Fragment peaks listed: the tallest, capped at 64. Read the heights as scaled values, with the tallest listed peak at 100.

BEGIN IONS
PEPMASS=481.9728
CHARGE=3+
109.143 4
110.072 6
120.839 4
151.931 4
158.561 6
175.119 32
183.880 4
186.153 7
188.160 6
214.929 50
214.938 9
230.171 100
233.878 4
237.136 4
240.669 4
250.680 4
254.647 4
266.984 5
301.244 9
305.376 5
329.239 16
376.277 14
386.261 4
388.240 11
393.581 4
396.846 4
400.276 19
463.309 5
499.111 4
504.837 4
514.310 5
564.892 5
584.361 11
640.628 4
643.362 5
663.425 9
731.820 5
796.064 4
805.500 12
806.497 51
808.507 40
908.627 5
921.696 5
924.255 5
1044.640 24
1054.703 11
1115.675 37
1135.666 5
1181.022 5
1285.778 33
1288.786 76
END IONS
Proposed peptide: [+229.1629]-VAPSLK[+229.1629]SQR (95%)
Modified residues: a TMT 6/10/11-plex tag on the N-terminus and a TMT 6/10/11-plex tag on K6
Formula: C58[13C]8H116N16[15N]2O17
Monoisotopic mass: 1442.8975 Da
Matched intensity: 37%
Bond coverage: 5 of 8
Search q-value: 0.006
Order not shown by the fragments: P3-S4, L5-K6, S7-Q8
Fragment matches: 230.171 intact tag, 1115.675 y8, 175.119 y1, 1044.640 y7, 400.276 b2, 329.239 b1, 1054.703 b6, 584.361 b4, 301.244 a1, 514.310 y7-17^2+

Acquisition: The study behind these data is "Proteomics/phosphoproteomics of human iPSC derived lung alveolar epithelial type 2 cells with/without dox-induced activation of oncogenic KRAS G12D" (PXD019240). The specimen is from Homo sapiens. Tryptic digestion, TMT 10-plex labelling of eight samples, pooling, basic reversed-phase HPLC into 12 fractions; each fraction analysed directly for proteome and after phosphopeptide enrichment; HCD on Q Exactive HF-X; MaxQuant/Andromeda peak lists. The sample: strain: iPSC line with NKX2-1 GFP and SFTPC tdTomato reporters; material: iPSC-derived alveolar epithelial type 2 cells; genotype: doxycycline-inducible KRAS G12D in AAVS1; extract: whole proteome; tmt mix: doxycycline vs vehicle. Peptides were produced with trypsin as the protease. Tandem mass spectra were obtained on Q Exactive HF-X. The software merged each recognised isotope cluster into one peak at charge 1.